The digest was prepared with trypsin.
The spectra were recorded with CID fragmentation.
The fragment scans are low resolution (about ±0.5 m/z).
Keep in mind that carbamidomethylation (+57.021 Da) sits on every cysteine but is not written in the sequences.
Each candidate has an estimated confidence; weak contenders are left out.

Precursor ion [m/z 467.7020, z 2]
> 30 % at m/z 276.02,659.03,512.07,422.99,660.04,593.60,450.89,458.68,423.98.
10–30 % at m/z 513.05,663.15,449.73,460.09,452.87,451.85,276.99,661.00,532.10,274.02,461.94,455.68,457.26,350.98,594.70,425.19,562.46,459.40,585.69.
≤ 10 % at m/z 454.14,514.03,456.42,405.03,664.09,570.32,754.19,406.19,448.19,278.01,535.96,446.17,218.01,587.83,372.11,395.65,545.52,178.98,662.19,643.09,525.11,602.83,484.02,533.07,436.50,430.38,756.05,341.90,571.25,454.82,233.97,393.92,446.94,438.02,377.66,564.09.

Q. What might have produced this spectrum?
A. DPEGLFPC, 95%

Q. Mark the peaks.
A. 178.98: y1, 276.02: y2, 341.90: b3, 405.03: y3-H2O, 422.99: y3, 458.68: prec-H2O++, 512.07: b5, 513.05: b5 iso1, 659.03: b6

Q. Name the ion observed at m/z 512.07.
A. The peak at m/z 512.07 comes from b5, that is, the first 5 residues (DPEGL), charge 1+.

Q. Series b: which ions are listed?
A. b3, b5 and b6.

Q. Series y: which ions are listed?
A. y1, y2 and y3.